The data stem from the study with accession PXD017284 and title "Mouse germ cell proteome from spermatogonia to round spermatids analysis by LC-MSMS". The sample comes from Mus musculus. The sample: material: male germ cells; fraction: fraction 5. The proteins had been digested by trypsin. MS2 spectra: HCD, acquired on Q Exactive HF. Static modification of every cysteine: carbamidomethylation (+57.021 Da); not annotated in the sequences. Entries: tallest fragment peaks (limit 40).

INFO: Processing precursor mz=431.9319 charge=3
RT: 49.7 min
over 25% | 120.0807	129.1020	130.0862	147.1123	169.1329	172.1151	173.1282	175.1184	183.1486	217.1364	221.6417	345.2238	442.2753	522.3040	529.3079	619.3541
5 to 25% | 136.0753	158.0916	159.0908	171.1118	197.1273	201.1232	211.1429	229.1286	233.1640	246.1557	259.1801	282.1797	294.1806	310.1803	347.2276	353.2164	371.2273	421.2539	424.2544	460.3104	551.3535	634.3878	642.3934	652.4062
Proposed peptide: EKLPLAISPVAR, probability 99%
Modified residues: none
Monoisotopic mass: 1292.7816 Da
Error: -6.0 ppm
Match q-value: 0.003
Protein: Tubulin--tyrosine ligase-like protein 12 (Ttll12, Q3UDE2)
Organism: Mus musculus
Fragment matches: 158.0916 y1-NH3, 175.1184 y1, 221.6417 y4++, 229.1286 y2-NH3, 246.1557 y2, 282.1797 b5-H2O++, 345.2238 y3, 353.2164 b3-H2O, 371.2273 b3, 442.2753 y4, 529.3079 y5, 634.3878 b6-H2O, 642.3934 y6, 652.4062 b6